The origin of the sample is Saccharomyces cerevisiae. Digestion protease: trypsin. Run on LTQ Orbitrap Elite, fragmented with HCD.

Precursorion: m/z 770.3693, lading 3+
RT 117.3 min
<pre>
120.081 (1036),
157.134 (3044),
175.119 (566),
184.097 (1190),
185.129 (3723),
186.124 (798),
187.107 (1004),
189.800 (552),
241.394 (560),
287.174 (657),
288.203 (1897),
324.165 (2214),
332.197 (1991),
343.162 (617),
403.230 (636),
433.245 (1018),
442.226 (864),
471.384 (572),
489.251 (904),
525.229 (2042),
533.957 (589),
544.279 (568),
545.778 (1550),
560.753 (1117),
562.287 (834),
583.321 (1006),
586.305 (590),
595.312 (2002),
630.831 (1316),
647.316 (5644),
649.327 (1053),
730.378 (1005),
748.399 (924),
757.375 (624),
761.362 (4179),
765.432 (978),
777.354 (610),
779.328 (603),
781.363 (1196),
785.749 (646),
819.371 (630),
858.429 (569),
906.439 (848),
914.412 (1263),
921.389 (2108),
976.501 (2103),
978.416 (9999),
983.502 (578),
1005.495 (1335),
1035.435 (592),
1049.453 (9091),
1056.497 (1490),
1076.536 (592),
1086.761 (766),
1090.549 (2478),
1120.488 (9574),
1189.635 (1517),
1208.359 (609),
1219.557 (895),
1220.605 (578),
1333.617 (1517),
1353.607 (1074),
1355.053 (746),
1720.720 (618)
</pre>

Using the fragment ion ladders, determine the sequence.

The neutral mass of the precursor (m/z 770.3693, 3+) is 2308.086 Da.

y series, read from the C-terminus, beginning at water plus a proton (19.018):
y1 175.119: +156.101 = R
y2 288.203: +113.084 = L/I
y3 403.230: +115.027 = D
y5 647.316: +244.086 = a gap (could be D + E, or M(+15.99) + P, in either order)
y6 761.362: +114.046 = N
y7 921.389: +160.027 = C(+57.02)
y8 978.416: +57.027 = G
y9 1049.453: +71.037 = A
y10 1120.488: +71.035 = A
y11 1219.557: +99.069 = V
y12 1333.617: +114.060 = N
From: last y ion; to: whole peptide (MH+); difference: 975.48 = residues not identified by this step

Starting from a proton (1.007), the b series reads from the N-terminus:
b2 185.129: +184.122 = a gap (could be A + L/I, in either order)
b3 332.197: +147.068 = F
b4 433.245: +101.048 = T
b5 562.287: +129.042 = E
b6 649.327: +87.040 = S
b7 748.399: +99.072 = V
b ion 976.501: +228.102 = a gap (could be D + L/I, or E + V, or M + P, or N + N, in either order)
b ion 1090.549: +114.048 = N

Reading, N- to C-terminus: [184.122]FTESV[228.102]NVAAGC(+57.02)N[244.086]DLR (unresolved stretches are given as masses). Read L as L or I.

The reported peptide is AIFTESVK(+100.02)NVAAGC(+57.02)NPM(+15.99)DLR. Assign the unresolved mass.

The gap of 184.122 is AI, calculated 184.121.
The gap of 228.102 is K(+100.02), calculated 228.111.
The gap of 244.086 is PM(+15.99), calculated 244.088.
Calculated mass 2308.083 Da; observed 2308.086 Da.

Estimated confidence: 0.99
Peak annotations: 120.081 is imm F; 157.134 is a2; 175.119 is y1; 185.129 is b2; 187.107 is internal SV; 288.203 is y2; 324.165 is y5++; 332.197 is b3; 343.162 is internal K(+100.02)N; 403.230 is y3; 433.245 is b4; 525.229 is y9++; 544.279 is b5-H2O; 545.778 is b9++; 560.753 is y10++; 562.287 is b5; 583.321 is y5-CH4SO; 586.305 is b10-H2O++; 595.312 is b10++; 630.831 is b11++; 647.316 is y5; 649.327 is b6; 730.378 is b7-H2O; 748.399 is b7; 761.362 is y6; 781.363 is y13++; 914.412 is y8-CH4SO; 921.389 is y7; 976.501 is b8; 978.416 is y8; 1049.453 is y9; 1056.497 is y10-CH4SO; 1090.549 is b9; 1120.488 is y10; 1219.557 is y11; 1333.617 is y12